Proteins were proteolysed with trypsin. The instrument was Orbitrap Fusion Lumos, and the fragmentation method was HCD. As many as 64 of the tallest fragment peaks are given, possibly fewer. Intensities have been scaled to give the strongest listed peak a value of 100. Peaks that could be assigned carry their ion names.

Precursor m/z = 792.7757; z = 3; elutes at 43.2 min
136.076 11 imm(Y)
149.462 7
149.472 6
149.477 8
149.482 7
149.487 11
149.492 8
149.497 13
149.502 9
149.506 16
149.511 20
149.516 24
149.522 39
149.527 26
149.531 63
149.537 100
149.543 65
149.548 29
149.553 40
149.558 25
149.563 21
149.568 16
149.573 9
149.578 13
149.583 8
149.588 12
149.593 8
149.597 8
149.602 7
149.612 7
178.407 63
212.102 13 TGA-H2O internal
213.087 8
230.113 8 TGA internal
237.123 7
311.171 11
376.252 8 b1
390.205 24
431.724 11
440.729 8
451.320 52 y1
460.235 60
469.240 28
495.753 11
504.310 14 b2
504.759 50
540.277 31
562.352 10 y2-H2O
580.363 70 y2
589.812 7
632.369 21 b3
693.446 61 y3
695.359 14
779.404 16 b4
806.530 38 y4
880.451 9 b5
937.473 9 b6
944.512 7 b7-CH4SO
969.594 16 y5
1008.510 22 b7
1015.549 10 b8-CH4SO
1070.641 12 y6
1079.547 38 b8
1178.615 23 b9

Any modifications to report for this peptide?
Yes, this peptide carries a TMTpro tag on the N-terminus, oxidation on M4 and a TMTpro tag on K16.

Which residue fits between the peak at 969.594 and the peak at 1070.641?
It works out to 101.047, which fits threonine (T) (residue mass 101.048).

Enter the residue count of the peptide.
It has 16 residues.

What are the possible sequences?
[TMTpro]-AQQM[Oxidation]TGAAVQTYLLEK[TMTpro] 99%

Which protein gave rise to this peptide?
Unconventional myosin-XIX (MYO19, Q96H55), residues 207 to 222.